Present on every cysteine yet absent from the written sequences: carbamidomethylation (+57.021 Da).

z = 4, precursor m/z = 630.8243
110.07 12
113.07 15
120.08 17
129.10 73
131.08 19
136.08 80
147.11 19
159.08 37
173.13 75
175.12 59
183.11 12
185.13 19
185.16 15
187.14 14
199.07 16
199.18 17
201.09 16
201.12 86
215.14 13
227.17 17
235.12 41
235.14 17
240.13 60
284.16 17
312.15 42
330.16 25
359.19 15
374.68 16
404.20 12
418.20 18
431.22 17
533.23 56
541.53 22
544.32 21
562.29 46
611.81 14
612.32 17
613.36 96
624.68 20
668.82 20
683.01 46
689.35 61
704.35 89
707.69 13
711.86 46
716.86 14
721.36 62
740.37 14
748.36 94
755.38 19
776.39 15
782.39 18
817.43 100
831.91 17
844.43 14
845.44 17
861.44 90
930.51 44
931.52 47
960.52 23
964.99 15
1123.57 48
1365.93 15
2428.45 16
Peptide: GTVTPHTKFEAEVYVLSKDEGGR (confident)
Modified residues: none
Precursor error: +1.0 ppm
Backbone bonds with an ion: 11 of 22
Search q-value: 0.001
Measured neutral mass: 2519.268 Da
Fragment annotation:
110.07 12 immonium H
113.07 15 ?
120.08 17 immonium F
129.10 73 ?
131.08 19 a2
136.08 80 immonium Y
147.11 19 ?
159.08 37 b2
173.13 75 ?
175.12 59 y1
183.11 12 ?
185.13 19 ?
185.16 15 ?
187.14 14 ?
199.07 16 ?
199.18 17 ?
201.09 16 ?
201.12 86 ?
215.14 13 ?
227.17 17 ?
235.12 41 ?
235.14 17 ?
240.13 60 b3-H2O
284.16 17 ?
312.15 42 ?
330.16 25 ?
359.19 15 b4
374.68 16 y7(2+)
404.20 12 ?
418.20 18 y4
431.22 17 y8(2+)
533.23 56 y5
541.53 22 ?
544.32 21 ?
562.29 46 y10(2+)
611.81 14 ?
612.32 17 ?
613.36 96 ?
624.68 20 ?
668.82 20 ?
683.01 46 ?
689.35 61 ?
704.35 89 ?
707.69 13 ?
711.86 46 y13(2+)
716.86 14 ?
721.36 62 y19(3+)
740.37 14 internal PHTKFE
748.36 94 y7
755.38 19 ?
776.39 15 y14(2+)
782.39 18 ?
817.43 100 ?
831.91 17 ?
844.43 14 ?
845.44 17 ?
861.44 90 y8
930.51 44 ?
931.52 47 ?
960.52 23 y9
964.99 15 ?
1123.57 48 y10
1365.93 15 ?
2428.45 16 ?

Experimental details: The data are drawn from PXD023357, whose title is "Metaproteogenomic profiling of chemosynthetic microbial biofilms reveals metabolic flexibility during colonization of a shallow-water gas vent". Experimental condition: organism: microbial mat metagenome (Epsilon- and Gammaproteobacteria); material: filamentous microbial biofilm; setting: shallow-water marine gas vent, about 3 m depth; extract: total protein, Laemmli buffer and urea, in-gel trypsin digest; method: label-free nanoLC-MS/MS, C18, Q Exactive HF, data-dependent acquisition. The proteins were cleaved with trypsin.